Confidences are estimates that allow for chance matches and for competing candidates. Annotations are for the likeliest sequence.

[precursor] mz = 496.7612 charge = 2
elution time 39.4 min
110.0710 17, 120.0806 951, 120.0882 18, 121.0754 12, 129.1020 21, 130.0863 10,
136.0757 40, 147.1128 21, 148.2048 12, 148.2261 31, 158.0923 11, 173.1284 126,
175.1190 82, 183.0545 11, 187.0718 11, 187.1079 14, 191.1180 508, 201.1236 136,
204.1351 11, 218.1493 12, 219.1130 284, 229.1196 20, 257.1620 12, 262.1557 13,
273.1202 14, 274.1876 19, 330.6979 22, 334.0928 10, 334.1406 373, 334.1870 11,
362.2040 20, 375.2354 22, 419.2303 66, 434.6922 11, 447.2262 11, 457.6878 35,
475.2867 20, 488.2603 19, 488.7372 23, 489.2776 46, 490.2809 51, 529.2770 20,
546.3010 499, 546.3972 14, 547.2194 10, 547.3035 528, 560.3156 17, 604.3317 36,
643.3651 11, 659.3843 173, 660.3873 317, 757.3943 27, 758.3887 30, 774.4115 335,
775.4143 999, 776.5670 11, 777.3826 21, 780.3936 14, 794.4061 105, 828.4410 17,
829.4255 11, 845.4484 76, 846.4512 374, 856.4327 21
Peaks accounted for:
120.0806 imm F
191.1180 a(2)
546.3010 y(5)
334.1406 b(3)
774.4115 y(7)
219.1130 b(2)
659.3843 y(6)
201.1236 int(TV)
173.1284 int(TV-CO)
175.1190 y(1)
845.4484 y(8)
419.2303 a(4)
489.2776 y(4)
375.2354 y(3)
229.1196 int(DI)
529.2770 y(5)-NH3
274.1876 y(2)
273.1202 int(GNT)
257.1620 y(2)-NH3
187.0718 int(AD)
158.0923 y(1)-NH3
447.2262 b(4)
Interpretation: FADIGNTVR (99%)
PTMs: none
Molecular formula: C43H69N13O14
Calculated monoisotopic mass: 991.5087 Da
Precursor mass error: -0.9 ppm
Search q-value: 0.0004
Order taken from the database: none

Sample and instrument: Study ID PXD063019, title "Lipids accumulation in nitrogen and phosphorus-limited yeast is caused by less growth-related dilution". The study's record names Yarrowia lipolytica and Rhodotorula toruloides. Recorded for this sample: strain: IFO0880; material: cells; method: label-free data-dependent acquisition, Orbitrap Fusion Lumos. Digestion enzyme: trypsin. Fragmentation by HCD.